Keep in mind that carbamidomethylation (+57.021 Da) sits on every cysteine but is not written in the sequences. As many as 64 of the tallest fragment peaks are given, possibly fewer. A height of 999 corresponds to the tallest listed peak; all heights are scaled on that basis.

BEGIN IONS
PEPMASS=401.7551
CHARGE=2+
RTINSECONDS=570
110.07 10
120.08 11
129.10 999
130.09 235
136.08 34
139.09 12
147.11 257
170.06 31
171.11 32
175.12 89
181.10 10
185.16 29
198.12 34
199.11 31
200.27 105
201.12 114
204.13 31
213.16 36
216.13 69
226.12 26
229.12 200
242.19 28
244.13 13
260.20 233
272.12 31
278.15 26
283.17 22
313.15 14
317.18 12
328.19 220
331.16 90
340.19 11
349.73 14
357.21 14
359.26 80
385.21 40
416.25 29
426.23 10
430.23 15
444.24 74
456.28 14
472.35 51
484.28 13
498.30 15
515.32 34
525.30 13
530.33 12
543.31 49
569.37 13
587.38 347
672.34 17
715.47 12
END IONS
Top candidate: SKDIVLK, probability 0.65 / SKDLVIK, probability 0.30
Mass alone cannot separate the I and L versions.
Neutral mass: 801.496 Da
Peak assignments for the leading candidate:
147.11,y1
260.20,y2
359.26,y3
472.35,y4
587.38,y5
715.47,y6
216.13,b2
331.16,b3
444.24,b4
543.31,b5
129.10,y1-H2O
130.09,y1-NH3
242.19,y2-H2O
569.37,y5-H2O
349.73,y6-NH3²⁺
198.12,b2-H2O
199.11,b2-NH3
313.15,b3-H2O
426.23,b4-H2O
525.30,b5-H2O
416.25,a4
515.32,a5
185.16,internal-IV-CO
201.12,internal-DI-CO
213.16,internal-IV
229.12,internal-DI
244.13,internal-KD
328.19,internal-DIV
357.21,internal-KDI
456.28,internal-KDIV

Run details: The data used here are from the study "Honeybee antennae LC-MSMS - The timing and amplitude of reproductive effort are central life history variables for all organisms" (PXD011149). The sample derives from Apis mellifera. Enzyme used for proteolysis: trypsin. Spectrometer: Q Exactive.